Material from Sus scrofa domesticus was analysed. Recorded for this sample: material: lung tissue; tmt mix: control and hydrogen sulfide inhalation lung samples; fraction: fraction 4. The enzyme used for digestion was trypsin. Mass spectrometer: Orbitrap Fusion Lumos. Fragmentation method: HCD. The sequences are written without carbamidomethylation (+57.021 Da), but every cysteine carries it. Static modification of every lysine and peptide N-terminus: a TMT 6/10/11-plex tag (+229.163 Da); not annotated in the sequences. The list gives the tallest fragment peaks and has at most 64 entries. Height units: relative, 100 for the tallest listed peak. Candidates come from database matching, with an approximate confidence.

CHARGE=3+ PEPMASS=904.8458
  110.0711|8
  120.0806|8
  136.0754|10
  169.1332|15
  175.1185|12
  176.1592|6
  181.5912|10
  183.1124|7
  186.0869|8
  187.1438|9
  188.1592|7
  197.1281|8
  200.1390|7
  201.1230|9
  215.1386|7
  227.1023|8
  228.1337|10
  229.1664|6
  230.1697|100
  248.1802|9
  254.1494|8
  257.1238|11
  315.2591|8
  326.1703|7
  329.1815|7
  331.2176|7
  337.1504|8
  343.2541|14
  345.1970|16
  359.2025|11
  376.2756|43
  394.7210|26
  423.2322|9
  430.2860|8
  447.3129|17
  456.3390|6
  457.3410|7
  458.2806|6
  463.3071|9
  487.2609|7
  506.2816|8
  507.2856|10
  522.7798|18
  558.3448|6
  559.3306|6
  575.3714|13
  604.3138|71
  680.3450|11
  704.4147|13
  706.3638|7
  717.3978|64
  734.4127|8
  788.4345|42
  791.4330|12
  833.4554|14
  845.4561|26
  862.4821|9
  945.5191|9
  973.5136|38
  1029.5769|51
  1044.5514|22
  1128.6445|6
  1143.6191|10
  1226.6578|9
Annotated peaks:
376.28 y1 +K
447.31 y2 +A
575.37 y3 +Q
704.41 y4 +E
833.46 y5 +E
1029.58 y7 +PV
1128.64 y8 +V
604.31 b4
717.40 b5 +I
788.43 b6 +A
845.46 b7 +G
973.51 b8 +Q
1044.55 b9 +A
1143.62 b10 +V
430.29 y2-NH3
558.34 y3-NH3
506.28 y7-H2O++
1226.66 b11-H2O
945.52 a8
169.13 int VP-CO
183.11 int VT-H2O
186.09 int GQ
187.14 int TI-CO
197.13 int VP
200.14 int IN-CO
201.12 int VT
215.14 int TI
228.13 int IN
257.12 int AGQ
326.17 int PVE
329.18 int TIN
230.17 whole tag
Match: ASTDIAGQAVTINLVPVEEQAK, probability 99%
Molecular formula: C113[13C]8H204N28[15N]2O39
Monoisotopic mass: 2711.5111 Da
Mass error: +1.6 ppm
Order taken from the database: A1-D4, T11-L14, P16-V17